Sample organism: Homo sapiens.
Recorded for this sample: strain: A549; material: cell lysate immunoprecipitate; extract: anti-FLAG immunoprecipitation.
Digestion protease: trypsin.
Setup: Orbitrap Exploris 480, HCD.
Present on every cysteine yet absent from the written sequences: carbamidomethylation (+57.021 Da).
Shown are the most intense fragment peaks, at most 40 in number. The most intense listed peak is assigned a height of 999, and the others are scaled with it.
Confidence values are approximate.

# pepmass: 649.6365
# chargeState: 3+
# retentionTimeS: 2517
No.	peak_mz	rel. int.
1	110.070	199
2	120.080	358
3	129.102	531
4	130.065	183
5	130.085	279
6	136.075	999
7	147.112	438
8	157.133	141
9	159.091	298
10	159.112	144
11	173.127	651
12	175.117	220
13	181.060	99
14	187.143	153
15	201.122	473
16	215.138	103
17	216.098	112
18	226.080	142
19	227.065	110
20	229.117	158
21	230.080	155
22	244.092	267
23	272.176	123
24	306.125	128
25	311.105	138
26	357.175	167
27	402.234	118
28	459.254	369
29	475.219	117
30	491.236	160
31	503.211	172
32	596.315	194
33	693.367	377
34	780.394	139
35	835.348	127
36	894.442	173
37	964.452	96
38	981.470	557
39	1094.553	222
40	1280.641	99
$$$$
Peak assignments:
110.07,H immonium
129.10,y1-H2O
130.09,y1-NH3
136.08,Y immonium
147.11,y1
159.09,W immonium
201.12,y2-NH3
216.10,a2
226.08,b2-H2O
227.07,b2-NH3
229.12,int DL
244.09,b2
311.11,int YM(ox)
357.18,b3
402.23,y4
459.25,y5
491.24,y10++
503.21,b4-NH3
596.32,y6
693.37,y7
780.39,y8
835.35,b6-H2O
894.44,y9
964.45,y10-NH3
981.47,y10
1094.55,y11
1280.64,y12
Top hit: QDLYM(ox)WLSNSPHGPSAK
Conf.: 99%
Mods: oxidation on M5
Calculated mass: 1945.8992 Da
Mass error: -5.9 ppm
Matched intensity: 73%
Backbone bonds with an ion: 12 of 16
Measured neutral mass: 1945.888 Da